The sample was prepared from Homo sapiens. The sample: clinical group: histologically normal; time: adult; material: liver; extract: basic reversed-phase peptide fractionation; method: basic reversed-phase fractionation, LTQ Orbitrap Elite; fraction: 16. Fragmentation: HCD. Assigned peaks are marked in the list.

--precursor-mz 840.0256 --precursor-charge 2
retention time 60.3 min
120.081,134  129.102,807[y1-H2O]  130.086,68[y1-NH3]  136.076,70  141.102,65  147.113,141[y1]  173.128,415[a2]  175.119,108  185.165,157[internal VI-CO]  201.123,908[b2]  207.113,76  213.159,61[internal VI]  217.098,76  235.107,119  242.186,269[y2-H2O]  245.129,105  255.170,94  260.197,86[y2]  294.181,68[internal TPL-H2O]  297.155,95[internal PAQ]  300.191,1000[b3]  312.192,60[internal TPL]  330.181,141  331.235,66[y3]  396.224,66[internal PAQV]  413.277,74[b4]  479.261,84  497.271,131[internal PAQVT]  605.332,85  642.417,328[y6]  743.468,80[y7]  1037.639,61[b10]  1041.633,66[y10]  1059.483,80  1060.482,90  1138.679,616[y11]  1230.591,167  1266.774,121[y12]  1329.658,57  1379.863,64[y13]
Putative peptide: TVVIKPAQVTPLTALK
Match probability: 99%
Other contenders: none in contention
PTMs: none; Monoisotopic mass: 1678.0393 Da; Protein: Cytosolic 10-formyltetrahydrofolate dehydrogenase (ALDH1L1, O75891); Residues: 593-608; Measured neutral mass: 1678.037 Da